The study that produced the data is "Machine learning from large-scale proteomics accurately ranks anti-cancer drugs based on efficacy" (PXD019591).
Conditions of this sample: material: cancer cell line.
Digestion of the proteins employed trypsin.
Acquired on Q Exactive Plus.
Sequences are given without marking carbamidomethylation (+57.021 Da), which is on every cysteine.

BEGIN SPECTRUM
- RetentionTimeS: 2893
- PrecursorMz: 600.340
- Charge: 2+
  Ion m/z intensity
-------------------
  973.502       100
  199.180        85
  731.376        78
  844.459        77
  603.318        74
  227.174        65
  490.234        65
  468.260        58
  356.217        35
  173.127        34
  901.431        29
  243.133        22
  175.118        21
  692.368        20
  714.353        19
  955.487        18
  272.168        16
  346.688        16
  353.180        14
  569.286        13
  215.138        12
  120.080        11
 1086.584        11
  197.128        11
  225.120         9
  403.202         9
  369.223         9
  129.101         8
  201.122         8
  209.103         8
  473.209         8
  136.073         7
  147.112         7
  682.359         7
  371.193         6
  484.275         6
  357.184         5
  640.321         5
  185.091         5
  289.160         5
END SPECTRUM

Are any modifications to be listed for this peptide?
No modifications to list.

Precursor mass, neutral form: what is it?
Neutral mass = 2 × (m/z − 1.00728) = 1198.665 Da.

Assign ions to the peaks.
173.127 [internal IS-28], 175.118 [y(1)], 199.180 [a(2)], 201.122 [internal IS], 215.138 [internal LE-28], 225.120 [internal LE-18], 227.174 [b(2)], 243.133 [internal LE], 289.160 [y(2)], 353.180 [internal ELQ-18], 356.217 [b(3)], 357.184 [y(6)-18^2], 371.193 [internal ELQ], 403.202 [y(3)], 473.209 [y(4)-17], 484.275 [internal LELQ], 490.234 [y(4)], 603.318 [y(5)], 714.353 [y(6)-17], 731.376 [y(6)], 844.459 [y(7)], 955.487 [y(8)-18], 973.502 [y(8)], 1086.584 [y(9)]

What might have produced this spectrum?
LLELQISNNR
Probability correct: 99%

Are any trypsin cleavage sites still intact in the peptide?
It has none.